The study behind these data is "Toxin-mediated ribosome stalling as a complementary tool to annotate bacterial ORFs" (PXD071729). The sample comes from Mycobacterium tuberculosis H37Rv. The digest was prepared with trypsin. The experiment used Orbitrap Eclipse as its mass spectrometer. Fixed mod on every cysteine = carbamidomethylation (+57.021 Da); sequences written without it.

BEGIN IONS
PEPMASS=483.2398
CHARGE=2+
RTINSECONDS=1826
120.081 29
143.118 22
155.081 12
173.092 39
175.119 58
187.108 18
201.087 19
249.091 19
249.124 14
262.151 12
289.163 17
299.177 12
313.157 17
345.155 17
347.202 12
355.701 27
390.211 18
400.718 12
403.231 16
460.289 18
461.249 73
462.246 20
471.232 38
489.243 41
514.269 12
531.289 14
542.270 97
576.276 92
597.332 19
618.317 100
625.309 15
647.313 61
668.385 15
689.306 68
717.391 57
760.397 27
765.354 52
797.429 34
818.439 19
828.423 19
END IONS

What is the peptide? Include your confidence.
  M[Oxidation]TVSQIDR (prob. 99%)

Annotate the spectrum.
175.119 y1+ +R, 403.231 y3+ +ID, 531.289 y4+ +Q, 618.317 y5+ +S, 717.391 y6+ +V, 818.439 y7+ +T, 249.091 b2+ +M[Oxidation]T, 514.269 y4-NH3+, 400.718 y7-H2O++
Likely interfering peptide: QRADAM[Oxidation]LADAQSR, charge 3, m/z 483.57; its peaks: 262.151 y2+, 390.211 y3+, 461.249 y4+, 471.232 b4+, 542.270 b5+, 576.276 y5+, 647.313 y6+, 689.306 b6+, 760.397 y7+